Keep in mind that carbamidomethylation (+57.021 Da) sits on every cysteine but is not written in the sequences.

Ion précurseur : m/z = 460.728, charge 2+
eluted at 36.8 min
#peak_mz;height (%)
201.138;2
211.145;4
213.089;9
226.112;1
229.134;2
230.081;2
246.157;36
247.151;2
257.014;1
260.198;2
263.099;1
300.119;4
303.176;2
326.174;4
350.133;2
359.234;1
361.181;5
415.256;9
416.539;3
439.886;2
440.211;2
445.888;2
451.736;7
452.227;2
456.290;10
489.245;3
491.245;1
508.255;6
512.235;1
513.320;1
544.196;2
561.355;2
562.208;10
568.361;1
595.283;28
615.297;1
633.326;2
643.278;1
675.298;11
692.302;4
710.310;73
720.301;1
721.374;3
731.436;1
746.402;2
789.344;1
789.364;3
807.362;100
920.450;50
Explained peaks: 213.09 b2 | 229.13 y2-NH3 | 246.16 y2 | 326.17 b3 | 350.13 DAY internal | 512.24 b5 | 595.28 y5 | 675.30 b6 | 920.45 p
Candidates:
1. DPLDAYAR [25%]
2. other [75%]
Observed mass: 919.441 Da

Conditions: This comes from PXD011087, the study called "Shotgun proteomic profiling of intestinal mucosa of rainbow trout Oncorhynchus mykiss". Sampled organism(s): Oncorhynchus mykiss. Sample details: material: posterior intestinal mucosa; treatment: mock exposure (sterile tryptic soya broth); time: 3 days post exposure; extract: FASP tryptic digest. Proteolysis: trypsin. Instrument | TripleTOF 5600.